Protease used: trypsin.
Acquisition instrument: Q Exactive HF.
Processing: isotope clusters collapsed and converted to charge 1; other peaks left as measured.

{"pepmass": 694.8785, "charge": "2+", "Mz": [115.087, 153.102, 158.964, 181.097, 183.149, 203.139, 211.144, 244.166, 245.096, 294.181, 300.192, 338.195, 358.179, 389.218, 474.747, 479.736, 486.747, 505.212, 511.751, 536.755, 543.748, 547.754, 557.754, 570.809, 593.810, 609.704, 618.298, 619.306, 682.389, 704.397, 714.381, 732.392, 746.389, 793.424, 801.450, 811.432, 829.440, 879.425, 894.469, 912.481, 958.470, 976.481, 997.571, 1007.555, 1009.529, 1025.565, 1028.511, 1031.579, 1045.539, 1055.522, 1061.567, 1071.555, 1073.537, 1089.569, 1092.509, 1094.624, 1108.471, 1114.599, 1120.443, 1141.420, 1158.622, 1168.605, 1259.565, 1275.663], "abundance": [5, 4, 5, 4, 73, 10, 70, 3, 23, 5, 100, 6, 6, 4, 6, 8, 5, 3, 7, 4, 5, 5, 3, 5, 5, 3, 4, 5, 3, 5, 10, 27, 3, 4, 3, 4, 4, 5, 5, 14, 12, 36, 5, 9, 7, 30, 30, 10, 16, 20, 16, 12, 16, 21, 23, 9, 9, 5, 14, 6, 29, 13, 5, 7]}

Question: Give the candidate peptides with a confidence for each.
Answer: IPM[Oxidation]PYKETIPIA 0.99

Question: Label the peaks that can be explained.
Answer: a2 (183.149), y2 (203.139), b2 (211.144), internal PM[Oxidation] (245.096), b3-64 (294.181), y3 (300.192), b3 (358.179), internal PYK (389.218), b8-18^2 (479.736), internal PM[Oxidation]PY (505.212), b10^2 (593.810), b5 (618.298), internal PYKET (619.306), b6-64 (682.389), internal PYKETI (732.392), b6 (746.389), b7-64 (811.432), b8-64 (912.481), b8-18 (958.470), b8 (976.481), b9-64 (1025.565), y9 (1031.579), a9 (1061.567), b9-18 (1071.555), b9 (1089.569), b10-18 (1168.605), y11 (1275.663)

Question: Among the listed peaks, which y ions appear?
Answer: y2, y3, y9 and y11.

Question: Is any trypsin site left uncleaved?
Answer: 1 missed, following K6.